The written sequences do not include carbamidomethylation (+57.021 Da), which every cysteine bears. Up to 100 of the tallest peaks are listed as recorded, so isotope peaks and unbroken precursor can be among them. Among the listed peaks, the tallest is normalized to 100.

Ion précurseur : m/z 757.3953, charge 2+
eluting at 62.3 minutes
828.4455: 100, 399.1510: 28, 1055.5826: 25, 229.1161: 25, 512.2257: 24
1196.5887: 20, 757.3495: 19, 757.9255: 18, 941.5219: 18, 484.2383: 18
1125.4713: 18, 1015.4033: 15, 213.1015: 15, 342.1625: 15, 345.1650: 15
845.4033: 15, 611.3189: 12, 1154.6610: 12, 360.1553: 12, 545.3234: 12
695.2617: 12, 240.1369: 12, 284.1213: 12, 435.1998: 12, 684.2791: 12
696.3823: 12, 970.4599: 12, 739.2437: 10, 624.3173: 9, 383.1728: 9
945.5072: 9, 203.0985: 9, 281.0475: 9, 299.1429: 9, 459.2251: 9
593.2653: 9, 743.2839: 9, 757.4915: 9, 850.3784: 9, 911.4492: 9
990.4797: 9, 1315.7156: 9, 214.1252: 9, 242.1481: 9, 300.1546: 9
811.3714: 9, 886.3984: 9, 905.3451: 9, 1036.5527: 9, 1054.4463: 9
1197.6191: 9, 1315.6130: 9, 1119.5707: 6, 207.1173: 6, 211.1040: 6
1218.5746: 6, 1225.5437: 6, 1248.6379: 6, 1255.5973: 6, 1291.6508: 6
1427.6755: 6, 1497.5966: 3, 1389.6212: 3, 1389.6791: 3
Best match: LDMVNLPADDIVAK
Confidence in the match: 90%
Calculated mass: 1512.7858 Da
Precursor error: -6.4 ppm
Matched intensity: 30%
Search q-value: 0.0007
Observed mass: 1512.776 Da
Explained peaks: 211.1040 b2-H2O, 229.1161 b2, 284.1213 int. PAD, 360.1553 b3, 399.1510 int. PADD, 459.2251 b4, 545.3234 y5, 828.4455 y8, 941.5219 y9, 1055.5826 y10

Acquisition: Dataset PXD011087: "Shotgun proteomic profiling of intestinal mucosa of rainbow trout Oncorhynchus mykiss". Origin (species): Oncorhynchus mykiss. Recorded for this sample: material: posterior intestinal mucosa; treatment: Yersinia ruckeri biotype 2 (A7959-11) bath exposure; time: 3 days post exposure; extract: FASP tryptic digest. The sample was digested using trypsin. The instrument was TripleTOF 5600.